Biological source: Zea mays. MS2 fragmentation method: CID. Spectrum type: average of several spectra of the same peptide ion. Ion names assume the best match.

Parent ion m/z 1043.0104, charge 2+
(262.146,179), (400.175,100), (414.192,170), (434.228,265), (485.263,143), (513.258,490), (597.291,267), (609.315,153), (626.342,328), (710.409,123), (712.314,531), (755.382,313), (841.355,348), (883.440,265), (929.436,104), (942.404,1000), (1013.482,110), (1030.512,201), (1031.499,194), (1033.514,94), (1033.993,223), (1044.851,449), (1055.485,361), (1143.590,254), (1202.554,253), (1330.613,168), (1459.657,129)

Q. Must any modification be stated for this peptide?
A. Reportable modification: yes; deamidation on N13.

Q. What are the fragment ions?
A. 262.146: y2, 434.228: y4, 597.291: y5, 712.314: y6, 841.355: y7, 942.404: y8, 1055.485: y9, 1202.554: y10, 1330.613: y11, 1459.657: y12, 929.436: y16 2+, 414.192: b4, 513.258: b5, 626.342: b6, 755.382: b7, 883.440: b8, 1030.512: b9, 1143.590: b10, 609.315: b6-NH3, 1013.482: b9-NH3, 485.263: a5, 1033.993: precursor-H2O 2+, 400.175: int(NADV), 1031.499: b9 M+1

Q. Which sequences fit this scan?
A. LNADVLEQFITEN(+0.98)YTASR
Confidence: 0.99

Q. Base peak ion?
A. That's y8 at m/z 942.404, in other words the last 8 residues (TENYTASR), charge 1+.

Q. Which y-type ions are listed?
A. y2, y4, y5, y6, y7, y8, y9, y10, y11, y12 and y16.

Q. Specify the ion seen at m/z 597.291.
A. The ion at m/z 597.291 is y5, corresponding to the last 5 residues (YTASR), charge 1+.